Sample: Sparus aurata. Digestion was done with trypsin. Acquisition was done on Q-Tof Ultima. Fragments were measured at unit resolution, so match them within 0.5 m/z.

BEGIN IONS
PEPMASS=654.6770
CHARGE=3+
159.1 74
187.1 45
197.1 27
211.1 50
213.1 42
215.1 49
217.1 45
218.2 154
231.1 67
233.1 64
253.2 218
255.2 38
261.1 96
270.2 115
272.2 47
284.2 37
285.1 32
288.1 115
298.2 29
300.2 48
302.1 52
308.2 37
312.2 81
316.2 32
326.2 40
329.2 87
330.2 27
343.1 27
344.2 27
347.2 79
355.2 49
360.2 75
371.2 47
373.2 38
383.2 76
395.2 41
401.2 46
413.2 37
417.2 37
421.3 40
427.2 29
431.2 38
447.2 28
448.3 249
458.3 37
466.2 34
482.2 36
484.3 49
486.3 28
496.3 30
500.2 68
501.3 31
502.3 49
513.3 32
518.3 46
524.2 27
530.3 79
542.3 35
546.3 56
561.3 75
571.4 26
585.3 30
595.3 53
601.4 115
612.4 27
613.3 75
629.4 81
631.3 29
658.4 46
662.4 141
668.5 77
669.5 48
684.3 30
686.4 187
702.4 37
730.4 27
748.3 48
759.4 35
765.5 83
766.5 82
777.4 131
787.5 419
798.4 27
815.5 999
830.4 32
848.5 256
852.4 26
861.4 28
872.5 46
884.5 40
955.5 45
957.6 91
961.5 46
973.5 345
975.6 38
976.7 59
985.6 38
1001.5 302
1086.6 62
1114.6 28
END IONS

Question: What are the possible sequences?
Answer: LRPYVGEWLADTITEAK
Estimated confidence: 0.99

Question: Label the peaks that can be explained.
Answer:
m/z 159.1: immonium W
m/z 218.2: y2
m/z 253.2: b2-NH3
m/z 270.2: b2
m/z 329.2: y3-H2O
m/z 347.2: y3
m/z 448.3: y4
m/z 513.3: b4-NH3
m/z 530.3: b4
m/z 561.3: y5
m/z 601.4: a5
m/z 612.4: b5-NH3
m/z 629.4: b5
m/z 662.4: y6
m/z 686.4: b6
m/z 759.4: y7-H2O
m/z 777.4: y7
m/z 787.5: a7
m/z 815.5: b7
m/z 848.5: y8
m/z 961.5: y9
m/z 973.5: a8
m/z 1001.5: b8
m/z 1114.6: b9

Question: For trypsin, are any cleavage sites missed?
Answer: There are none.

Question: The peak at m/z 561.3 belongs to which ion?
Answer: At m/z 561.3 the ion is y5, which denotes the last 5 residues (ITEAK), charge 1+.

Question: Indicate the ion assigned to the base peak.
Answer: Peak m/z 815.5 -> b7: the first 7 residues (LRPYVGE), charge 1+.